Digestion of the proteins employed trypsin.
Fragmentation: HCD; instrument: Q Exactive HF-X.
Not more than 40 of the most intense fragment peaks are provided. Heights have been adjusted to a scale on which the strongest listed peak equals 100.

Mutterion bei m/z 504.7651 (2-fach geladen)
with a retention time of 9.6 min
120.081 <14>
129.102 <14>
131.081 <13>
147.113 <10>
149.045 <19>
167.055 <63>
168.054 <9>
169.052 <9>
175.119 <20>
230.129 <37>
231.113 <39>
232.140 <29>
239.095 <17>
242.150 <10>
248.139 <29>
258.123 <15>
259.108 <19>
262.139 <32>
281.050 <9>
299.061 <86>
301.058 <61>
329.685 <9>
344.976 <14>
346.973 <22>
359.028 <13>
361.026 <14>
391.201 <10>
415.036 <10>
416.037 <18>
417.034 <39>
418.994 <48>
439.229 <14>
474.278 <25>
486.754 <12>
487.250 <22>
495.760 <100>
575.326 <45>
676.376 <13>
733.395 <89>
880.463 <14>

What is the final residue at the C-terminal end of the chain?
Arginine, R.

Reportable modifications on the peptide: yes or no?
Yes. Modification list: a diglycine remnant of ubiquitin on K6.

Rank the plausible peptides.
QFGTTK[GG]GR (0.99)

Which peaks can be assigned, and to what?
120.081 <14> Imm-F
129.102 <14> n/a
131.081 <13> n/a
147.113 <10> n/a
149.045 <19> n/a
167.055 <63> n/a
168.054 <9> n/a
169.052 <9> n/a
175.119 <20> y(1)
230.129 <37> n/a
231.113 <39> n/a
232.140 <29> y(2)
239.095 <17> n/a
242.150 <10> n/a
248.139 <29> a(2)
258.123 <15> b(2)-18
259.108 <19> b(2)-17
262.139 <32> n/a
281.050 <9> n/a
299.061 <86> n/a
301.058 <61> n/a
329.685 <9> y(5)-18^2+
344.976 <14> n/a
346.973 <22> n/a
359.028 <13> n/a
361.026 <14> n/a
391.201 <10> n/a
415.036 <10> n/a
416.037 <18> n/a
417.034 <39> n/a
418.994 <48> n/a
439.229 <14> n/a
474.278 <25> y(3)
486.754 <12> n/a
487.250 <22> n/a
495.760 <100> precursor-18^2+
575.326 <45> y(4)
676.376 <13> y(5)
733.395 <89> y(6)
880.463 <14> y(7)

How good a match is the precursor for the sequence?
The m/z should be 504.7647 in theory, so the error is +0.8 ppm.

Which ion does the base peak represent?
Ion: precursor-18^2+. m/z: 495.760. Corresponds to the whole peptide after loss of water.

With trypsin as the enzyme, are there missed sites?
Zero.